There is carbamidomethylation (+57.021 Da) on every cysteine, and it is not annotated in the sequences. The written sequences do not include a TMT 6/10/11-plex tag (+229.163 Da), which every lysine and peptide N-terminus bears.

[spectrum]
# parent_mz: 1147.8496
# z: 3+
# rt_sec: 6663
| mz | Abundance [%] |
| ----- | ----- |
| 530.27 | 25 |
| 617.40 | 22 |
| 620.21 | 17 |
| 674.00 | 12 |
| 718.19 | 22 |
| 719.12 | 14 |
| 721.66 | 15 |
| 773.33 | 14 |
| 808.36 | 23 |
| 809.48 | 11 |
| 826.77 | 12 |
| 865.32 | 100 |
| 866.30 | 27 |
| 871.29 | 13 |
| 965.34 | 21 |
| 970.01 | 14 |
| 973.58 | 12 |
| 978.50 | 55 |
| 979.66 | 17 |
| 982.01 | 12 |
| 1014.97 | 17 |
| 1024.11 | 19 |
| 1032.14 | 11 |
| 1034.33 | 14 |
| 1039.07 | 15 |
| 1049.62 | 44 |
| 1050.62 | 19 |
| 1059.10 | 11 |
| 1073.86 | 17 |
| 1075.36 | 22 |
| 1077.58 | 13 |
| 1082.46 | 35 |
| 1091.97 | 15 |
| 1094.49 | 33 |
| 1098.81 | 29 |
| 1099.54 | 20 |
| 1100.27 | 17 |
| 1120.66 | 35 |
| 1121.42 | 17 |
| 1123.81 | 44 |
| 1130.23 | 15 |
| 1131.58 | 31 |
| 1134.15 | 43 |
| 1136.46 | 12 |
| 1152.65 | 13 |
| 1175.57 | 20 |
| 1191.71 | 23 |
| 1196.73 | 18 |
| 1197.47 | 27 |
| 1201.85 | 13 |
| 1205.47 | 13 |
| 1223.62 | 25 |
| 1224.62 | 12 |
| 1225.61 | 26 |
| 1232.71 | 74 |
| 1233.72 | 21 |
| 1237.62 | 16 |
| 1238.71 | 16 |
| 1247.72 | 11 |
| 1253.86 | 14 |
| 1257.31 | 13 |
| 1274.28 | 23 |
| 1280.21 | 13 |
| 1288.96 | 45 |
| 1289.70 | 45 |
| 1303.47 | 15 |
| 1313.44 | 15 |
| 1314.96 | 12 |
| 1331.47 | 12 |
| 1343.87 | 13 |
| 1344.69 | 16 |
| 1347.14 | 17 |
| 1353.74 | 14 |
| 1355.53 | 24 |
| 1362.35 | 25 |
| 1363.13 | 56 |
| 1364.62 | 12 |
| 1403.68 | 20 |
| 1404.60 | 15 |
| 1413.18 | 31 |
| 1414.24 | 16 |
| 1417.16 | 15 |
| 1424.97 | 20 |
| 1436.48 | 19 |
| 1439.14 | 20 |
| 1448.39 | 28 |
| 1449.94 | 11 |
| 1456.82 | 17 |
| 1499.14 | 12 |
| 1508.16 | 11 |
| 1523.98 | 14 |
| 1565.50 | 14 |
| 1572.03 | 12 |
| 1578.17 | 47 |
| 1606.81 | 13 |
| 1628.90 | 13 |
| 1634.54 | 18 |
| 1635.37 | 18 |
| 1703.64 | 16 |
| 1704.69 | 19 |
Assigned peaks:
y4: 530.27
y5: 617.40
y7: 865.32
y8: 978.50
y9: 1049.62
y10: 1120.66
y11: 1191.71
b12: 1703.64
b15++: 1039.07
b16++: 1082.46
b20++: 1232.71
b21++: 1288.96
b23++: 1413.18
b24++: 1456.82
b26++: 1578.17
y27-H3PO4++: 1508.16
b20-H2O++: 1223.62
b21-H2O++: 1280.21
b22-H2O++: 1353.74
y7 M+1: 866.30
y8 M+1: 979.66
y9 M+1: 1050.62
b12 M+1: 1704.69
Assignment: VYQTS(ph)PTDEDEEDEESSAAALFTSELLR
Estimated confidence: 60%
Other candidates: VYQTSPT(ph)DEDEEDEESSAAALFTSELLR, probability 15%; VYQTSPTDEDEEDEES(ph)SAAALFTSELLR, probability 10%
Source protein: TRAF2 and NCK-interacting protein kinase (TNIK, Q9UKE5)
Taxon: Homo sapiens

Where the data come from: Species sampled: Homo sapiens. Conditions of this sample: strain: HEK293T; material: cells; extract: phosphopeptide enrichment (Fe-NTA); fraction: 5. The digestion used trypsin. These are CID spectra acquired on Orbitrap Fusion Lumos. MS2 resolution: low (0.5 m/z tolerance).